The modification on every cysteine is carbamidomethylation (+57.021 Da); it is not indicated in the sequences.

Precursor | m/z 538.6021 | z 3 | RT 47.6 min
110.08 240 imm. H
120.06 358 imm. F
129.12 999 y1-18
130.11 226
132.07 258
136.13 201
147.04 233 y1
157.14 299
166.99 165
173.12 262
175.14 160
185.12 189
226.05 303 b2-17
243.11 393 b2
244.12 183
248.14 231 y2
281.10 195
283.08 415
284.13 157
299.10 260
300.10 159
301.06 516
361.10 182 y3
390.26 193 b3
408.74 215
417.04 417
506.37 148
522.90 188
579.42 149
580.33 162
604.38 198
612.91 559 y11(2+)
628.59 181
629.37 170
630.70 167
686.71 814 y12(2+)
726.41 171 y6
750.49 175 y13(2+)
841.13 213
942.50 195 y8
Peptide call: NQFPGQSEVEHLTK
Match confidence: 99%
Mods: none; Chemical formula: C70H108N20O24; Theoretical neutral mass: 1612.7845 Da; Intensity explained: 46%; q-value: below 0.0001; Protein match: Zinc fingers and homeoboxes protein 3 (Zhx3, Q8C0Q2); Protein positions: 511-524; Protein's organism: Mus musculus; Precursor neutral mass: 1612.784 Da

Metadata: Origin (species): Mus musculus. Protein cleavage by trypsin. The fragment scans are low resolution (about ±0.5 m/z).